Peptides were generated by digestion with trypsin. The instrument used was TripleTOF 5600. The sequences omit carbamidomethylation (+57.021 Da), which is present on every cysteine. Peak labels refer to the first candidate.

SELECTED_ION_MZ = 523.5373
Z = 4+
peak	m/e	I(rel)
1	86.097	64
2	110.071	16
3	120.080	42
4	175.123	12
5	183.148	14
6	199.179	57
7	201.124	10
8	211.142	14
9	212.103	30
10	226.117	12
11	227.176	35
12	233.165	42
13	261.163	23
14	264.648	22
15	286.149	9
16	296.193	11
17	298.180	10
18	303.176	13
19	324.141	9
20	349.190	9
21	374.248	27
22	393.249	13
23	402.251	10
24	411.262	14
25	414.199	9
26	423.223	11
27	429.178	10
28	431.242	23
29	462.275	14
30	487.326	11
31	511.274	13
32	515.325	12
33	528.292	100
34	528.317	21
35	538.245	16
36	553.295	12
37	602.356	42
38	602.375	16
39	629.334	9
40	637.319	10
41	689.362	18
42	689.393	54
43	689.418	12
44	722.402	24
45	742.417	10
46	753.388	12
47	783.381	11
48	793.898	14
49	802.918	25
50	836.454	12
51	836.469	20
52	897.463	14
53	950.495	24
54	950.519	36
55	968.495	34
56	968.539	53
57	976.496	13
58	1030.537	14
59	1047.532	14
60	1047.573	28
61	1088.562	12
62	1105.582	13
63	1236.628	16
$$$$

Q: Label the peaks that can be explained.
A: 528.292 (y4), 86.097 (Imm-L/I), 199.179 (a2), 968.539 (y8), 120.080 (Imm-F), 233.165 (int IF-CO), 227.176 (b2), 374.248 (b3), 802.918 (y13++), 950.495 (y8-H2O), 261.163 (int IF), 431.242 (y3), 264.648 (y4++), 538.245 (int DVWH), 110.071 (Imm-H), 793.898 (y13-H2O++), 303.176 (y2), 1105.582 (y9), 511.274 (y4-NH3), 175.123 (y1), 553.295 (y9++), 1088.562 (y9-NH3), 753.388 (y12++), 487.326 (b4), 637.319 (y10-H2O++), 742.417 (y6), 286.149 (y2-NH3), 629.334 (y5)

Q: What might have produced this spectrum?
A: LIFIVDVWHPELTPQQR (firm)

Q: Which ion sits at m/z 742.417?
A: The peak at m/z 742.417 is assigned to y6, which represents the last 6 residues (LTPQQR), charge 1+.

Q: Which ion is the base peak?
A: m/z 528.292 is y4: the last 4 residues (PQQR), charge 1+.

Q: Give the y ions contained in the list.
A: y1, y2, y3, y4, y5, y6, y8, y9, y12 and y13.

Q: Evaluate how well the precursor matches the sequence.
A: Against the calculated m/z of 523.5401, the error is -5.3 ppm.